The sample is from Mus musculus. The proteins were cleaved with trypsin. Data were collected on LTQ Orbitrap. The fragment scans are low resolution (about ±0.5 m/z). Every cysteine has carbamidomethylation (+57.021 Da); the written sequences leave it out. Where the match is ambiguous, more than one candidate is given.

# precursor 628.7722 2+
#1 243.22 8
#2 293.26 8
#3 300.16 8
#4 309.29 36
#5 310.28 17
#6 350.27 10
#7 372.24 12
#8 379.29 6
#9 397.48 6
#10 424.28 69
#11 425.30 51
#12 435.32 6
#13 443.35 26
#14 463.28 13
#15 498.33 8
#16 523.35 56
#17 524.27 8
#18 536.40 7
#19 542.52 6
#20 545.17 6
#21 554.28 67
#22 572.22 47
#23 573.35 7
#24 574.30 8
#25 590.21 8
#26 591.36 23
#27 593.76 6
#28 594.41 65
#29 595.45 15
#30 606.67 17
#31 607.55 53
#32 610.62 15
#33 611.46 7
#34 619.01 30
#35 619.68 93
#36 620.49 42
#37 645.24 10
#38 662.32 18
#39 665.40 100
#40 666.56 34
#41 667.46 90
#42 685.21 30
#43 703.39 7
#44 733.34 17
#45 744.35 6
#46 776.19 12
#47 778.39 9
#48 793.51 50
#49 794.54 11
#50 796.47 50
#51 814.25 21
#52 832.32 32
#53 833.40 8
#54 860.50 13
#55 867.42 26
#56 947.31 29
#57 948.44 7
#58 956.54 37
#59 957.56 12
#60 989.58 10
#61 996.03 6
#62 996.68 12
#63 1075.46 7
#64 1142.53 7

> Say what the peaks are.
precursor-H2O++: 619.68
y5: 667.46
y4: 554.28
y6: 796.47
b5-H2O: 572.22
b7: 832.32
b6-H2O: 685.21
b8: 947.31
b4-H2O: 443.35
y7: 867.42
b7-H2O: 814.25
b3-H2O: 372.24
y8: 996.68
y6-H2O: 778.39
b7 iso1: 833.40
b5: 590.21
b2-H2O: 243.22
y2-NH3: 293.26
b8 iso1: 948.44
b5-H2O iso1: 573.35
b6: 703.39
y4-H2O: 536.40

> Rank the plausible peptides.
1. EMEAELEDER(+6): secure, 99%

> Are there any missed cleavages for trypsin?
The peptide contains none.

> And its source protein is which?
Myosin-9 (Myh9, Q8VDD5), residues 1593 to 1602.

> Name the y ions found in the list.
y4, y5, y6, y7 and y8.

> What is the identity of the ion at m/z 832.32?
The peak at m/z 832.32 belongs to b7, i.e. the first 7 residues (EMEAELE), charge 1+.